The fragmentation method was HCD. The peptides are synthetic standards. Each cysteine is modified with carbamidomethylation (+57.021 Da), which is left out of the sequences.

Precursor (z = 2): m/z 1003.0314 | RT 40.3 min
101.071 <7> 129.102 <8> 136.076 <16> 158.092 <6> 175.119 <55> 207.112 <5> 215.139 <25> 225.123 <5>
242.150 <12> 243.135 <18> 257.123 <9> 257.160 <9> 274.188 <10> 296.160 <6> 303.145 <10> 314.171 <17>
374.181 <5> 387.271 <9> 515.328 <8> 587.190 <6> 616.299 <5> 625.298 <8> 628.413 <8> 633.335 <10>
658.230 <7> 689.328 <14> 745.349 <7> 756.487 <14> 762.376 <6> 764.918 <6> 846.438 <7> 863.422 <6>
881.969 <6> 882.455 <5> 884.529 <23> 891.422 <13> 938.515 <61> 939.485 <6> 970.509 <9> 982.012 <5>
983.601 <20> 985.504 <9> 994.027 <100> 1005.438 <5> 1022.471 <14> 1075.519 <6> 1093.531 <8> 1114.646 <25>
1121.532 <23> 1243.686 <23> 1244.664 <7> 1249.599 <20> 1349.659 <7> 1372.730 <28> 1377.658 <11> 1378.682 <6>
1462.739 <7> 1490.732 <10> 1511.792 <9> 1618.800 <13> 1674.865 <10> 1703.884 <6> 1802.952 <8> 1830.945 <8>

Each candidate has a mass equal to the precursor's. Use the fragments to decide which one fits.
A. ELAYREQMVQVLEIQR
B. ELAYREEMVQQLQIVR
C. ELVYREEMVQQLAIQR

ELAYREEMVQQLQIVR, listed as B. b and y ion matches: 12 for A, 27 for B and 5 for C.

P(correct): 99%
Peaks accounted for: imm Q 101.071; imm Y 136.076; y1-NH3 158.092; y1 175.119; a2 215.139; b2-H2O 225.123; int QL 242.150; b2 243.135; int QQ 257.123; y2-NH3 257.160; y2 274.188; b3-H2O 296.160; b3 314.171; y3 387.271; y4 515.328; b10++ 625.298; y5 628.413; b5 633.335; b11++ 689.328; b6-NH3 745.349; b6 762.376; y12++ 764.918; a7 863.422; y14++ 881.969; y7 884.529; b7 891.422; y15++ 938.515; y8 983.601; precursor-H2O++ 994.027; b8-NH3 1005.438; b8 1022.471; a9 1093.531; y9 1114.646; b9 1121.532; y10 1243.686; b10 1249.599; a11 1349.659; y11 1372.730; b11 1377.658; a12 1462.739; b12 1490.732; y12-NH3 1511.792; b13 1618.800; y13-NH3 1674.865; a15 1802.952; b15 1830.945